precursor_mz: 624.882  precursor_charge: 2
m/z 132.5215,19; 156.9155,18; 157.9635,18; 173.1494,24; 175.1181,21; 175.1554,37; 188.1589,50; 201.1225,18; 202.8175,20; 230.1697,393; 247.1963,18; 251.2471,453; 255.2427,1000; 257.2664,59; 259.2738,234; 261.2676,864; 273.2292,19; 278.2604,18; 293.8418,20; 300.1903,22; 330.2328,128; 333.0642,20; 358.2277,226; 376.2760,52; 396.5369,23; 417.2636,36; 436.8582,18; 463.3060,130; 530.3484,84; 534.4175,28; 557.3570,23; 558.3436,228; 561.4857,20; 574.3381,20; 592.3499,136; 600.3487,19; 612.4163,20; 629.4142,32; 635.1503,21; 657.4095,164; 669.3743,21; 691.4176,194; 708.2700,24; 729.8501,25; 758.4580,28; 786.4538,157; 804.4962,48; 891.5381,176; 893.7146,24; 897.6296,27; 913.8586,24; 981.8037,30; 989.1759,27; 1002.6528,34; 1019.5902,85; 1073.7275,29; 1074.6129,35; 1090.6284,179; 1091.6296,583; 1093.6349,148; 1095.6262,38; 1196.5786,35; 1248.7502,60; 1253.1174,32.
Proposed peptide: [TMT6plex]-QSIVESK[TMT6plex]
Est. probability: 99%
Mods: a TMT 6/10/11-plex tag on the N-terminus and a TMT 6/10/11-plex tag on K7
Chemical formula: C49[13C]8H99N11[15N]2O17
Theoretical neutral mass: 1247.7491 Da
Bond coverage: 6 of 6
Measured neutral mass: 1247.749 Da
Residues the ladder does not order: none
Ion assignments: 376.2760 [y1], 463.3060 [y2], 592.3499 [y3], 691.4176 [y4], 804.4962 [y5], 891.5381 [y6], 358.2277 [b1], 558.3436 [b3], 657.4095 [b4], 786.4538 [b5], 574.3381 [y3-H2O], 330.2328 [a1], 417.2636 [a2], 530.3484 [a3], 629.4142 [a4], 758.4580 [a5], 1248.7502 [parent], 300.1903 [internal-SIV], 230.1697 [cleaved tag]

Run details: The sample was obtained from Mytilus galloprovincialis. Recorded for this sample: run type: fraction series; material: gills; mixed conditions: control, solvent control (acetone) and TDCPP 10 µg/L at 7 and 28 days; extract: high pH reversed-phase peptide fraction; fraction: fraction 4. The peptides result from digestion with trypsin. The measurements were made on LTQ Orbitrap Elite.